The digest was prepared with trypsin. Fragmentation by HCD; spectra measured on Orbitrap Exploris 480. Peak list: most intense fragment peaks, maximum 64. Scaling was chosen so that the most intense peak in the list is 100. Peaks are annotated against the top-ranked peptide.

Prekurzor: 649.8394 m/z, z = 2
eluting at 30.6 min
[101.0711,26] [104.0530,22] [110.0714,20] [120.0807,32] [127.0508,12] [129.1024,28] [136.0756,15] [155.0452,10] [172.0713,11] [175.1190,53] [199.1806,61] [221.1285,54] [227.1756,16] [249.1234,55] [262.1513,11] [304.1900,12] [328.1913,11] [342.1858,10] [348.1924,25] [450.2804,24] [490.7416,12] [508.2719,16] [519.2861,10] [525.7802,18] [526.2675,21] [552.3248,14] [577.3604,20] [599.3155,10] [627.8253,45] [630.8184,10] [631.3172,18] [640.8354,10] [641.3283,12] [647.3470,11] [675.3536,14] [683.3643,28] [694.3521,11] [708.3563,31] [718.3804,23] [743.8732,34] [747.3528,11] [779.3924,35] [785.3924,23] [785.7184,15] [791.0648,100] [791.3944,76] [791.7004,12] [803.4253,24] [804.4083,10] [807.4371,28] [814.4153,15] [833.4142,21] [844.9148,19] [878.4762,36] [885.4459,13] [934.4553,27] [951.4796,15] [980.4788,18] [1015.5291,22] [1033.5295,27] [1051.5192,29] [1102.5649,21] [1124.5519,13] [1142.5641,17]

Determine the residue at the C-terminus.
R, that is, arginine.

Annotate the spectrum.
101.0711 (imm Q) | 104.0530 (imm M) | 120.0807 (imm F) | 175.1190 (y1) | 221.1285 (a2) | 249.1234 (b2) | 348.1924 (b3) | 525.7802 (y8 2+) | 577.3604 (y4) | 599.3155 (y9 2+) | 640.8354 (prec-H2O 2+) | 641.3283 (prec-NH3 2+) | 675.3536 (y5-NH3) | 803.4253 (y6-NH3) | 934.4553 (y7-NH3) | 951.4796 (y7) | 1033.5295 (y8-NH3) | 1124.5519 (b9)

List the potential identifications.
#1 TFVMQDVFRR: high, 99%
Probably mixed in: GNTFAQIKTEDKDGYNAIQVAFDAQKESR (5+, m/z 649.72): 172.0713 (b2) | 262.1513 (y2) | 519.2861 (y4) | 647.3470 (y5) | 718.3804 (y6) | 833.4142 (y7) | 980.4788 (y8) | 1051.5192 (y9)